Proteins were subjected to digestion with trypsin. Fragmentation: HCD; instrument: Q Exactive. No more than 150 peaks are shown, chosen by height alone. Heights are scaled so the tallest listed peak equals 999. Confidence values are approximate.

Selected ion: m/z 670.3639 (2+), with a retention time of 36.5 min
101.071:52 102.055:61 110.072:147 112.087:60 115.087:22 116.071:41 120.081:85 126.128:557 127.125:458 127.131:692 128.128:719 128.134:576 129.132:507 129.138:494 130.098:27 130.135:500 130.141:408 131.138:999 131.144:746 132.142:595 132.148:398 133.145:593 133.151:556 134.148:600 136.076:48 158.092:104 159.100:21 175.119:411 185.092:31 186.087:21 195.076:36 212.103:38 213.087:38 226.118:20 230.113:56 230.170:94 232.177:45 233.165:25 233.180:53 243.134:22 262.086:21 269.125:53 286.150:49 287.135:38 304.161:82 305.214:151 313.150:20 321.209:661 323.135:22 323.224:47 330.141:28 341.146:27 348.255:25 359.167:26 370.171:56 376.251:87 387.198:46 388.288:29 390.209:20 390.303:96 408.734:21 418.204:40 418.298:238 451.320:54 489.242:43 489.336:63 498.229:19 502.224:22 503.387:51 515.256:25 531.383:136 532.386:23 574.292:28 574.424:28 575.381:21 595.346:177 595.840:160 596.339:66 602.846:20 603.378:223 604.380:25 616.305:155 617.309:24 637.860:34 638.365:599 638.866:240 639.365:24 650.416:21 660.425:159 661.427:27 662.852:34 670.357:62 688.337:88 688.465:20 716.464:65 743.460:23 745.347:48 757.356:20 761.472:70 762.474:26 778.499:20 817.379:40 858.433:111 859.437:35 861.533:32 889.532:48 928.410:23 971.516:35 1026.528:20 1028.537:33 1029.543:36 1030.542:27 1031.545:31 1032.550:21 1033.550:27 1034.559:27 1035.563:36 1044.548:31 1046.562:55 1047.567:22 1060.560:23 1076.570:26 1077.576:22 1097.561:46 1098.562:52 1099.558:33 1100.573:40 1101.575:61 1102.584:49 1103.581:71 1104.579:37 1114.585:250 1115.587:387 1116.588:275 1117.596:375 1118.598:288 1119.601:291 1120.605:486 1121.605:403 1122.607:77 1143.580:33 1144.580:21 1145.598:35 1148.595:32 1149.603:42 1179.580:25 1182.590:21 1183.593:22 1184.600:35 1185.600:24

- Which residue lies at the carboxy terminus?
  Arginine (R).

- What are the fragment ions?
  175.119: y1 | 304.161: y2 | 418.298: b1 | 531.383: b2 | 660.425: b3 | 761.472: b4 | 889.532: b5 | 158.092: y1-NH3 | 286.150: y2-H2O | 287.135: y2-NH3 | 387.198: y3-CH4SO | 515.256: y4-CH4SO | 616.305: y5-CH4SO | 745.347: y6-CH4SO | 858.433: y7-CH4SO | 743.460: b4-H2O | 390.303: a1 | 503.387: a2 | 861.533: a5 | 638.365: p-CH4SO++ | 101.071: imm Q | 102.055: imm E | 112.087: imm R-NH3 | 305.214: cleaved tag | 126.128: reporter | 127.125: reporter | 127.131: reporter | 128.128: reporter | 128.134: reporter | 129.132: reporter | 129.138: reporter | 130.135: reporter | 130.141: reporter | 131.138: reporter | 131.144: reporter | 132.142: reporter | 132.148: reporter | 133.145: reporter | 133.151: reporter | 134.148: reporter | 532.386: b2 13C | 617.309: y5-CH4SO 13C | 638.866: p-CH4SO++ 13C | 639.365: p-CH4SO++ 13C2 | 661.427: b3 13C | 762.474: b4 13C | 859.437: y7-CH4SO 13C

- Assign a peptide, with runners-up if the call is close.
  (+304.21)-LIETQM(+15.99)ER
Probability: 99%

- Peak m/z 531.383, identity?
  m/z 531.383 = b2; the first 2 residues (LI), charge 1+.

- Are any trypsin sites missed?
  No.

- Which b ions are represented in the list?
  b1, b2, b3, b4 and b5.